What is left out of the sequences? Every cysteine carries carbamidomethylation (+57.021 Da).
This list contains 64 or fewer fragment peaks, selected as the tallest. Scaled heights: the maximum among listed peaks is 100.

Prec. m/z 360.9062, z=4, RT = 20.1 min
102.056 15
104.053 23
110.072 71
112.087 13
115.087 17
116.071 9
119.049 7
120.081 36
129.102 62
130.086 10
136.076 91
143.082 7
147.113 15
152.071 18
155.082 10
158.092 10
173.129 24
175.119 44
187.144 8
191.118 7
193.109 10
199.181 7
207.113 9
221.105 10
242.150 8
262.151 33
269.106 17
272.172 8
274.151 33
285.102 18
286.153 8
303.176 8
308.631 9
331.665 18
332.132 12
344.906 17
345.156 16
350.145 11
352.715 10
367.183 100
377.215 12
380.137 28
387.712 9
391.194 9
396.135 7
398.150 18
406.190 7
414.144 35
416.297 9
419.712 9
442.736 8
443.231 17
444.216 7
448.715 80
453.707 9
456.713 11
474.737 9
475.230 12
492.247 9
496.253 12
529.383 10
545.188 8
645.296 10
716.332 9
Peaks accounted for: 175.119 (y1), 262.151 (y2), 391.194 (y3), 274.151 (y4++), 331.665 (y5++), 367.183 (y6++), 448.715 (y7++), 269.106 (b2), 398.150 (b3), 545.188 (b4), 158.092 (y1-NH3), 645.296 (y5-NH3), 716.332 (y6-NH3), 380.137 (b3-H2O), 344.906 (prec-CH4SO++++), 286.153 (int(RE)), 102.056 (Imm-E), 104.053 (Imm-M), 110.072 (Imm-H), 112.087 (Imm-R-NH3), 136.076 (Imm-Y), 345.156 (prec-CH4SO++++ M+1)
ID: HMEM[Oxidation]YADRESR
Assignment confidence: 80%
Competing matches: HM[Oxidation]EMYADRESR 20%
Protein match: Acetyl-CoA carboxylase 1 (ACACA, Q13085); Observed mass: 1439.596 Da

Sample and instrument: Derived from Homo sapiens. Recorded for this sample: strain: HEK293T; medium: DMEM with 10% fetal calf serum and 2 mM glutamine; method: Q Exactive, HCD, label-free. Proteolysis: trypsin. The peptide ions were fragmented by HCD.